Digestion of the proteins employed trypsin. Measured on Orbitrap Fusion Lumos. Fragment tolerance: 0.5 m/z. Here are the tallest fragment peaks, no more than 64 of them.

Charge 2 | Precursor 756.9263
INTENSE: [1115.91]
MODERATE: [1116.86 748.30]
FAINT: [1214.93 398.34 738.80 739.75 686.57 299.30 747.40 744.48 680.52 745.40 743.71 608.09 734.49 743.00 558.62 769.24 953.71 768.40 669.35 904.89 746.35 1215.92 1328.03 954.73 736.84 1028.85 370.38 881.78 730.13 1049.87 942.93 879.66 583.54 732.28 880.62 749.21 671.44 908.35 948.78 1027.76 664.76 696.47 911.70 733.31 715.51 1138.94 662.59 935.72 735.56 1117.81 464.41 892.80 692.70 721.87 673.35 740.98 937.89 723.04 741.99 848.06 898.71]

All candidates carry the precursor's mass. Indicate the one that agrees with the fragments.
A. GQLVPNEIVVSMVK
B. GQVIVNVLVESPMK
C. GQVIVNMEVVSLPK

A, peptide GQLVPNEIVVSMVK.

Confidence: 98%
Peak assignments:
  299.30 b3
  370.38 a4
  398.34 b4
  464.41 y4
  662.59 y6
  738.80 b7
  748.30 p-H2O 2+
  904.89 y8
  1049.87 b10
  1115.91 y10
  1116.86 y10 M+1
  1214.93 y11
  1215.92 y11 M+1
  1328.03 y12